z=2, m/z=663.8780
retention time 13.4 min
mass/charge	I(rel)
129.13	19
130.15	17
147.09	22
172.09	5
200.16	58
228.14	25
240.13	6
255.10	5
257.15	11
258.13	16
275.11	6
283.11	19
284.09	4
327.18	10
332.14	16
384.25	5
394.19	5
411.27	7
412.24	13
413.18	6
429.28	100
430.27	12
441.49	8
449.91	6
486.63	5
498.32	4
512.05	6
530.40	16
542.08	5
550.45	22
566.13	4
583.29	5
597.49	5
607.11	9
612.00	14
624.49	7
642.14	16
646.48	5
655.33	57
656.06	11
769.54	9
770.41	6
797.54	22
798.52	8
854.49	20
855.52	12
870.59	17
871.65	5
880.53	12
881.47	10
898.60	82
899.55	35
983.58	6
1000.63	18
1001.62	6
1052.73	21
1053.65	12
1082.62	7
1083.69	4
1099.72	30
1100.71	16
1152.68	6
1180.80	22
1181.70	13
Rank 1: NIVNRTVTPGQK
Estimated probability: 0.99
Modifications: none | Calculated mass: 1325.7415 Da | Matched intensity: 79% | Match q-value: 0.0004 | Source protein: Uncharacterized protein (Ccel_2789, B8I7L6) | Location: 65-76 | Species: Ruminiclostridium cellulolyticum
Assigned peaks: y4 at 429.28, b8 at 898.60, a2 at 200.16, precursor-H2O²⁺ at 655.33, b8 iso1 at 899.55, y10 at 1099.72, b2 at 228.14, y10²⁺ at 550.45, b7 at 797.54, b11 at 1180.80, y1 at 147.09, b10 at 1052.73, y1-H2O at 129.13, y9 at 1000.63, a8 at 870.59, y3 at 332.14, y10 iso1 at 1100.71, y2-NH3 at 258.13, y5 at 530.40, y4-NH3 at 412.24, b11 iso1 at 1181.70, y4 iso1 at 430.27, b8-H2O at 880.53, b10 iso1 at 1053.65, y2-H2O at 257.15, b3 at 327.18, a7 at 769.54, y11²⁺ at 607.11, b7 iso1 at 798.52, y4-H2O at 411.27, y10-NH3 at 1082.62, a11 at 1152.68, y9-NH3 at 983.58, y2 at 275.11, y9 iso1 at 1001.62, b8²⁺ at 449.91, b5 at 597.49, y10-NH3 iso1 at 1083.69, b9²⁺ at 498.32

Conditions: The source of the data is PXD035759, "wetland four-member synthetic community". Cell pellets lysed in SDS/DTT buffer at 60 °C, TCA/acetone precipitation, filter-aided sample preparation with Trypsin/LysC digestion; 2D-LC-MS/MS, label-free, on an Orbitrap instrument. The sample: organism: Ruminiclostridium cellulolyticum + Desulfovibrio vulgaris + Methanospirillum hungatei + Methanosaeta concilii; strain: H10 + Hildenborough + JF-1 + GP6; material: cells (quad-culture cell pellet); medium: modified VM medium with 10 g/L cellulose. Enzyme: trypsin. Instrument = LTQ Orbitrap Elite; fragmentation = HCD. Fragment masses are of low resolution, good to about 0.5 m/z.